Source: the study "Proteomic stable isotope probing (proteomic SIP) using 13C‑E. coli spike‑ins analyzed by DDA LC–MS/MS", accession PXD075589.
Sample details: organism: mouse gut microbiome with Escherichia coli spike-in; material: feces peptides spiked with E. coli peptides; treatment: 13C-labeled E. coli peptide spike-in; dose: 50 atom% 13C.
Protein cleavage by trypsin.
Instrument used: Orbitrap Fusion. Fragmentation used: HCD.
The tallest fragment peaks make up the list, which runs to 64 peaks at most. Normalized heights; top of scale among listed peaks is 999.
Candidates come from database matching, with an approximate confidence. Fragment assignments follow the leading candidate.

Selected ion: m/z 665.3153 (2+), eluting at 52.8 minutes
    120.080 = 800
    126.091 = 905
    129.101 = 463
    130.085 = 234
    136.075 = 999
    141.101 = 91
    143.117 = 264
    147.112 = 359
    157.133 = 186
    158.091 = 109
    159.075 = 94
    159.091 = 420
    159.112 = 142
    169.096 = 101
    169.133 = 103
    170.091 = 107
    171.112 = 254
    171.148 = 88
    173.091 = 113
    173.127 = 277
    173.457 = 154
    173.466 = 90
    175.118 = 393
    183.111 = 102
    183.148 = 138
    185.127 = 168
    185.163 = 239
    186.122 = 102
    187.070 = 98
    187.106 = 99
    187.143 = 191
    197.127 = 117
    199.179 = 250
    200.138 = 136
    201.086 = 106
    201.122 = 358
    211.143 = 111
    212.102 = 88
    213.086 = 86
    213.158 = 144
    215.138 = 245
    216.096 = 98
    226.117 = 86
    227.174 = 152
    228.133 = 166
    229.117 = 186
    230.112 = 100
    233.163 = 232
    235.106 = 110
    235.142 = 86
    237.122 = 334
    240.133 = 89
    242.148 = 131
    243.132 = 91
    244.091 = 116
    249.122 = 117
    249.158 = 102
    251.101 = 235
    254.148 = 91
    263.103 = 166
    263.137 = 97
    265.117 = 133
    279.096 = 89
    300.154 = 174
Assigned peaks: 175.118 y(1) | 265.117 b(2) | 158.091 y(1)-NH3 | 237.122 a(2) | 120.080 imm. F | 136.075 imm. Y | 159.091 imm. W
Hits:
1) TYFNWTDNIR: possible
Neutral mass: 1328.616 Da